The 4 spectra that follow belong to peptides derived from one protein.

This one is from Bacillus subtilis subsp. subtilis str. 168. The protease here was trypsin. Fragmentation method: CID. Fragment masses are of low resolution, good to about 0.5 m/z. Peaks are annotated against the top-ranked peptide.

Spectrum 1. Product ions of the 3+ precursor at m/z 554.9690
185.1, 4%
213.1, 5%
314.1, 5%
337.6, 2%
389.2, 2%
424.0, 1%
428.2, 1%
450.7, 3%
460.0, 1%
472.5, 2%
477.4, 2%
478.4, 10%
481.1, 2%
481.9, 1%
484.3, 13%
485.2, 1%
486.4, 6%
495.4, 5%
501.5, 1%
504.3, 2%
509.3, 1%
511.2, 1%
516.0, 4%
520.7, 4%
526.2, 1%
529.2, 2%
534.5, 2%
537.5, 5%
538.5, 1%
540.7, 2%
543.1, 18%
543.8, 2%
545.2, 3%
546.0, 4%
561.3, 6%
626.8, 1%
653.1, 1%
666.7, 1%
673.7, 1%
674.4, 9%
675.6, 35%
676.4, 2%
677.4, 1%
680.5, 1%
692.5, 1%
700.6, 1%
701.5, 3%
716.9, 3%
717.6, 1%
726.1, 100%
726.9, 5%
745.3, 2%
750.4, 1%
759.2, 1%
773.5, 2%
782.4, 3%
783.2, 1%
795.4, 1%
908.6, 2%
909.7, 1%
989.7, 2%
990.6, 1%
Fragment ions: {"y(5)": 561.3, "y(6)": 674.4, "y(10)++": 545.2, "y(12)++": 675.6, "y(13)++": 726.1, "y(13)+++": 484.3, "y(14)++": 782.4, "b(2)": 213.1, "b(3)": 314.1, "b(9)": 989.7, "b(9)++": 495.4, "y(13)-H2O++": 716.9, "y(13)-H2O+++": 478.4, "b(10)-H2O++": 543.1, "a(2)": 185.1, "b(9) iso1": 990.6}
Best hit: VITPYDKTAIGDIEK
Posterior probability: 99%

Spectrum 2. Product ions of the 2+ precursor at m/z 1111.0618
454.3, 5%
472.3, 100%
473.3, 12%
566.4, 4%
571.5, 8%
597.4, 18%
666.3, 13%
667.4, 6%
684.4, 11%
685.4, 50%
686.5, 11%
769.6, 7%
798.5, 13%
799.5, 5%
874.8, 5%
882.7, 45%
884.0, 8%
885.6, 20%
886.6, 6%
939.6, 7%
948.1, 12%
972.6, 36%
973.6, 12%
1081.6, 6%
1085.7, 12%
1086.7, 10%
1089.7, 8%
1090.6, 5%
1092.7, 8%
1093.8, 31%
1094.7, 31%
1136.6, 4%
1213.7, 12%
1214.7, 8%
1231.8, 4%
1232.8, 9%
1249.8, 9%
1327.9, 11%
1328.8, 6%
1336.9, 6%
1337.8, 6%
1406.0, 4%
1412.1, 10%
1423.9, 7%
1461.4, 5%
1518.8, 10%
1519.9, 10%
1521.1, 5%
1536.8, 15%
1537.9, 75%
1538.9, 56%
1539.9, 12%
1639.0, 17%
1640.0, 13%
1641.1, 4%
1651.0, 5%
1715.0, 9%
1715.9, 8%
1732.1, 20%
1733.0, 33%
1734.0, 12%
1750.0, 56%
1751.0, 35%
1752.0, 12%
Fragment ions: {"y(4)": 472.3, "y(5)": 571.5, "y(6)": 685.4, "y(7)": 798.5, "y(8)": 885.6, "y(9)": 972.6, "y(10)": 1085.7, "y(11)": 1213.7, "y(12)": 1327.9, "y(14)": 1537.9, "y(14)++": 769.6, "y(15)": 1639.0, "y(16)++": 884.0, "y(18)++": 948.1, "b(6)": 684.4, "b(10)": 1136.6, "b(11)": 1249.8, "b(12)": 1336.9, "b(14)": 1536.8, "b(15)": 1651.0, "b(16)": 1750.0, "y(4)-H2O": 454.3, "b(5)-NH3": 566.4, "b(6)-H2O": 666.3, "b(11)-H2O": 1231.8, "b(14)-H2O": 1518.8, "b(16)-H2O": 1732.1, "b(16)-NH3": 1733.0, "y(4) iso1": 473.3, "y(6) iso1": 686.5, "y(7) iso1": 799.5, "y(8) iso1": 886.6, "y(9) iso1": 973.6, "y(10) iso1": 1086.7, "y(11) iso1": 1214.7, "y(12) iso1": 1328.8, "b(12) iso1": 1337.8, "y(14) iso1": 1538.9, "y(15) iso1": 1640.0, "b(16)-NH3 iso1": 1734.0, "b(16) iso1": 1751.0}
Best hit: YYGAQTPLNQLSSINVPEAR
Posterior probability: 99%

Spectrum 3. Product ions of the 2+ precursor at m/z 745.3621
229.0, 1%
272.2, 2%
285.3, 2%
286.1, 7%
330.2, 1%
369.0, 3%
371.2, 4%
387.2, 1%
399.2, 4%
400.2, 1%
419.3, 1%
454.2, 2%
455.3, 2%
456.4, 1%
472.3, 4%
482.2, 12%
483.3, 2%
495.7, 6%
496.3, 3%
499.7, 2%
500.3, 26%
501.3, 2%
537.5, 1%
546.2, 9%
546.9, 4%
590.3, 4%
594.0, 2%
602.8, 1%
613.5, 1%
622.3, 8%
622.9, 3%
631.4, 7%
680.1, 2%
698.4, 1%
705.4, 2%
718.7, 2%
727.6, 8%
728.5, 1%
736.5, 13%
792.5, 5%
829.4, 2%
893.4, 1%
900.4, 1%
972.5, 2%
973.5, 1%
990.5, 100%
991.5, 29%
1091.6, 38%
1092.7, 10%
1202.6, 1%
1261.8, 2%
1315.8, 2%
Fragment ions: {"y(5)": 590.3, "y(6)": 705.4, "y(7)": 792.5, "y(9)": 990.5, "y(9)++": 495.7, "y(10)": 1091.6, "y(10)++": 546.2, "y(12)++": 631.4, "b(3)": 286.1, "b(4)": 399.2, "b(5)": 500.3, "b(7)": 698.4, "b(12)": 1202.6, "y(9)-H2O": 972.5, "y(11)-H2O++": 594.0, "y(12)-H2O++": 622.3, "b(5)-H2O": 482.2, "a(4)": 371.2, "a(5)": 472.3, "p-H2O++": 736.5, "b(4) iso1": 400.2, "b(5)-H2O iso1": 483.3, "b(5) iso1": 501.3, "y(9) iso1": 991.5, "y(10) iso1": 1092.7}
Best hit: DLGLTPTSDGNMIR
Posterior probability: 99%

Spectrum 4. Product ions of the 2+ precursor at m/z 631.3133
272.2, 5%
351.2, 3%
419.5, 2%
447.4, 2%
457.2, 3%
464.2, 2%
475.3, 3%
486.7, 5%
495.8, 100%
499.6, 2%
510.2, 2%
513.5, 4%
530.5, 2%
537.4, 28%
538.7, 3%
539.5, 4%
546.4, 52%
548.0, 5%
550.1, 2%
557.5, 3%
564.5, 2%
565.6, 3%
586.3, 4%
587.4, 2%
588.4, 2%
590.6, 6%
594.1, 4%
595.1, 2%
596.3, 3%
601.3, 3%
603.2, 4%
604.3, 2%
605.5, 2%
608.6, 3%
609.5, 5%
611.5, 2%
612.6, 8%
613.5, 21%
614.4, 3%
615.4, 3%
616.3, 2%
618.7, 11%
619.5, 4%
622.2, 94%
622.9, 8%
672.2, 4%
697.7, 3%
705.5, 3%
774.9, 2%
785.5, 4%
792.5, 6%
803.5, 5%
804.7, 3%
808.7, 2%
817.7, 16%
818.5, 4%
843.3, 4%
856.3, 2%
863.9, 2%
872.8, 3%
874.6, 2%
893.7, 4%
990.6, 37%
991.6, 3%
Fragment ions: {"y(3)": 419.5, "y(5)": 590.6, "y(6)": 705.5, "y(7)": 792.5, "y(9)": 990.6, "y(9)++": 495.8, "y(10)++": 546.4, "b(3)": 272.2, "b(6)": 557.5, "y(10)-H2O++": 537.4, "p-H2O++": 622.2, "y(9) iso1": 991.6}
Best hit: GLTPTSDGNMIR
Posterior probability: 99%

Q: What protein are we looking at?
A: Ribosome-recycling factor (frr, P81101).

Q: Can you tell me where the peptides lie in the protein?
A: YYGAQTPLNQLSSINVPEAR (44-63), VITPYDKTAIGDIEK (66-80), DLGLTPTSDGNMIR (86-99), GLTPTSDGNMIR (88-99).

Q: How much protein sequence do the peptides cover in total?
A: 49 of its 185 residues (26%).